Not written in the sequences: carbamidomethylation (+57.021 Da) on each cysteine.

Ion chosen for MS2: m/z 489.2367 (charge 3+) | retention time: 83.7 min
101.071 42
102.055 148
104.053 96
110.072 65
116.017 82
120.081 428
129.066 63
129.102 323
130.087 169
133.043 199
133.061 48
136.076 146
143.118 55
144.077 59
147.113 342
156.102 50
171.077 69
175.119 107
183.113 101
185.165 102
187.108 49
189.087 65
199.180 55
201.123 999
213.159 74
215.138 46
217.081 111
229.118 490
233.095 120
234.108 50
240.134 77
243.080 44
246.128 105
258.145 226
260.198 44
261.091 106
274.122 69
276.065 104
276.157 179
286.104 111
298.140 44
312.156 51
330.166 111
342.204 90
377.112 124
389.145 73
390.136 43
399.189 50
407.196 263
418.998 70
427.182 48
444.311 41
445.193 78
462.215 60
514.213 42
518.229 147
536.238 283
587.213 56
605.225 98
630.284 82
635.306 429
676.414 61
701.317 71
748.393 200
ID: DLTDCLLVEMEK - 0.99
PTMs: only the fixed ones | Molecular formula: C61H104N14O23S2 | Calculated mass: 1464.6840 Da | Backbone bonds with an ion: 10 of 11 | Species: Homo sapiens
Fragment ions: 102.06 [imm(E)] | 104.05 [imm(M)] | 129.10 [y1-18] | 130.09 [y1-17] | 133.04 [imm(C(cam))] | 147.11 [y1] | 185.17 [int LV-28] | 189.09 [int TD-28] | 201.12 [a2] | 213.16 [int LV] | 215.14 [int LT] | 217.08 [int TD] | 229.12 [b2] | 233.10 [int EM-28] | 243.08 [int EM-18] | 246.13 [int CL-28] | 258.15 [y2-18] | 261.09 [int EM] | 274.12 [int CL] | 276.07 [int DC] | 276.16 [y2] | 312.16 [b3-18] | 330.17 [b3] | 342.20 [int LVE] | 377.11 [int TDC] | 390.14 [int EME] | 407.20 [y3] | 427.18 [b4-18] | 445.19 [b4] | 518.23 [y4-18] | 536.24 [y4] | 587.21 [b5-18] | 605.23 [b5] | 635.31 [y5] | 748.39 [y6]

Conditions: Sampled organism(s): Homo sapiens. Sample conditions: material: liver tissue; method: LC-MS/MS, Q Exactive HF. The digest was prepared with trypsin. Frag. method: HCD.